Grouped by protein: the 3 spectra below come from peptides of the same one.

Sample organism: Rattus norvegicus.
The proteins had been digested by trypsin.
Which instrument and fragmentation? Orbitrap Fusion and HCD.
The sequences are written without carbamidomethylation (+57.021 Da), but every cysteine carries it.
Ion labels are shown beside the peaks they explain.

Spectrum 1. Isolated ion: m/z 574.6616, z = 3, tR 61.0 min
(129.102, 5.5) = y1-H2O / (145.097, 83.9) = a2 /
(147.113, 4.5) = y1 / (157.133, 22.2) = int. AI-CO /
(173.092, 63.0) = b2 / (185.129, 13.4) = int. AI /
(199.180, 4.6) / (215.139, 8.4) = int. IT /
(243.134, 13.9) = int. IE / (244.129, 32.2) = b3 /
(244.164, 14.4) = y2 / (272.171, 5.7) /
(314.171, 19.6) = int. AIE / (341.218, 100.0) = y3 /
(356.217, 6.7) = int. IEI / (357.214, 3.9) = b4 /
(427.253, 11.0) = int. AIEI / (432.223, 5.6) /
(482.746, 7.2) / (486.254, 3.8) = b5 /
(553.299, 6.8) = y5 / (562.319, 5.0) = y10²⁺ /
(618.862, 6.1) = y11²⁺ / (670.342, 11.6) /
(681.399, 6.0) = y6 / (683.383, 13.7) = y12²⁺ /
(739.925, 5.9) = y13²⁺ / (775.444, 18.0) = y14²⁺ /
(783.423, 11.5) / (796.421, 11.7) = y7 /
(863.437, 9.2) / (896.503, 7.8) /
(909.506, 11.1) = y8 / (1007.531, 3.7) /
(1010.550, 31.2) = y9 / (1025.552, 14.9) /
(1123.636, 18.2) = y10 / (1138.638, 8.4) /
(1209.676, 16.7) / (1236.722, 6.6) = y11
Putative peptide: TAAIEIITLDKPDPPK
ID confidence: 99%

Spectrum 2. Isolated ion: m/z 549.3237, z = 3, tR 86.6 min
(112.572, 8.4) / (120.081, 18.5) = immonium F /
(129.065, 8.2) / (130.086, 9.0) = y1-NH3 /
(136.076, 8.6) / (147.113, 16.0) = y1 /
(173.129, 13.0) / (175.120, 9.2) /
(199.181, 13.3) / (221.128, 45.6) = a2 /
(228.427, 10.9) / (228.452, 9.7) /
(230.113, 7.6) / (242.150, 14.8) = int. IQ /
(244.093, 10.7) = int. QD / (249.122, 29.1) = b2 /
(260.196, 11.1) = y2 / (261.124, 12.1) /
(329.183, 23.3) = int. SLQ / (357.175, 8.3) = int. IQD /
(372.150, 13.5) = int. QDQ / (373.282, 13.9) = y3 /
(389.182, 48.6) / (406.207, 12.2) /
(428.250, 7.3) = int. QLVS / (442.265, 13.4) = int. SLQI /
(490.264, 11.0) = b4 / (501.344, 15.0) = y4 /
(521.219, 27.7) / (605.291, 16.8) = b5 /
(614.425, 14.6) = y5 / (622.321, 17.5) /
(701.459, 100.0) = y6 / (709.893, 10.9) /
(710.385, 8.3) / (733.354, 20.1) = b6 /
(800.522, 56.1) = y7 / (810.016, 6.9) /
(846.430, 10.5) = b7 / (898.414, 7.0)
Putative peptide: TFIQDQLVSLQILK
ID confidence: 99%

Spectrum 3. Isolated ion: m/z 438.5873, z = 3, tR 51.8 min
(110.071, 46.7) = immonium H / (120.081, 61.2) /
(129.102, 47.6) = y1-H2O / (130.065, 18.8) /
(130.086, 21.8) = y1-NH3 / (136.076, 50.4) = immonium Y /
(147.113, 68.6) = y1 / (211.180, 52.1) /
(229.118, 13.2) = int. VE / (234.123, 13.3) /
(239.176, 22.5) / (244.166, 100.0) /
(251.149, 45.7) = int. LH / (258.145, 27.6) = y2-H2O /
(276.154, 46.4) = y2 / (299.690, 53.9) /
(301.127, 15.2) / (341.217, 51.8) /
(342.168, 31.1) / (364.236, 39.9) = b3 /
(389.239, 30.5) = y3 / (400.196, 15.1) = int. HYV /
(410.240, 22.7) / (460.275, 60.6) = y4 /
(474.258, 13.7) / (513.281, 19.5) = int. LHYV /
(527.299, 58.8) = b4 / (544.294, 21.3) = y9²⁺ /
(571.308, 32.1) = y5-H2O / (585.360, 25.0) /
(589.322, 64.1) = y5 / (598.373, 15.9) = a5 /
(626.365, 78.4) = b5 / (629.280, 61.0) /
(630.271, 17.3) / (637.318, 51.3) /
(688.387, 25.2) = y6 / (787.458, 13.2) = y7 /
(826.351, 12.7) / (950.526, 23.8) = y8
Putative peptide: ILHYVVEALEK
ID confidence: 99%

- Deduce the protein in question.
  Titin (Ttn, A0A8I5ZUN3).